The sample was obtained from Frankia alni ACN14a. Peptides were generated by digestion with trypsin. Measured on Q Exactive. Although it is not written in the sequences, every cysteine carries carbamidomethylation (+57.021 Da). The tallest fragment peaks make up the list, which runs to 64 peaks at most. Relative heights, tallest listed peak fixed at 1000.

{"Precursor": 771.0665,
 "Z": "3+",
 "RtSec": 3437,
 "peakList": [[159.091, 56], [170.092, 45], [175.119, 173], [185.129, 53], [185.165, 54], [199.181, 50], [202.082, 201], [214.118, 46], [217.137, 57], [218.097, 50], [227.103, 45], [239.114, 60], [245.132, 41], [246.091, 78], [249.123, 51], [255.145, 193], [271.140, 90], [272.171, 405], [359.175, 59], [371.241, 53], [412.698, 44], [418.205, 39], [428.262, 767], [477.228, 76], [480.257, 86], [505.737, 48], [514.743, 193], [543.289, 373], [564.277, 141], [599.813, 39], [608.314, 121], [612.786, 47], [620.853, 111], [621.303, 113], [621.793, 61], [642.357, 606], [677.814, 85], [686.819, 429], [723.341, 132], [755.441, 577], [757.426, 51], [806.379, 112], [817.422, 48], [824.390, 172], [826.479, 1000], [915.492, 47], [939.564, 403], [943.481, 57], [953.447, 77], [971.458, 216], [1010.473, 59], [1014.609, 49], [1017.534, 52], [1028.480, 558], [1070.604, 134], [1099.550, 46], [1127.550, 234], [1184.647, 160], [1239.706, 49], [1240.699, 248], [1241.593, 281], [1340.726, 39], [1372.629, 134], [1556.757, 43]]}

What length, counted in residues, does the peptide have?
21 residues in total.

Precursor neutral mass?
In daltons, 2310.178, from (m/z − 1.00728) × 3.

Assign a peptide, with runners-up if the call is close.
HTQLQDTFGVNMLAIVDGVPR - very strong

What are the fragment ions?
175.119 (y1), 272.171 (y2), 371.241 (y3), 428.262 (y4), 543.289 (y5), 642.357 (y6), 755.441 (y7), 826.479 (y8), 939.564 (y9), 1070.604 (y10), 1184.647 (y11), 1340.726 (y13), 239.114 (b2), 480.257 (b4), 608.314 (b5), 723.341 (b6), 824.390 (b7), 412.698 (b7^2), 971.458 (b8), 1028.480 (b9), 514.743 (b9^2), 1127.550 (b10), 564.277 (b10^2), 1241.593 (b11), 621.303 (b11^2), 1372.629 (b12), 686.819 (b12^2), 1556.757 (b14), 255.145 (y2-17), 806.379 (b7-18), 953.447 (b8-18), 477.228 (b8-18^2), 1010.473 (b9-18), 505.737 (b9-18^2), 612.786 (b11-17^2), 677.814 (b12-18^2), 1099.550 (a10), 185.129 (internal-LA), 214.118 (internal-VN), 217.137 (internal-ML-28), 218.097 (internal-NM-28), 245.132 (internal-ML), 246.091 (internal-NM), 249.123 (internal-TF), 271.140 (internal-GVN), 359.175 (internal-NML)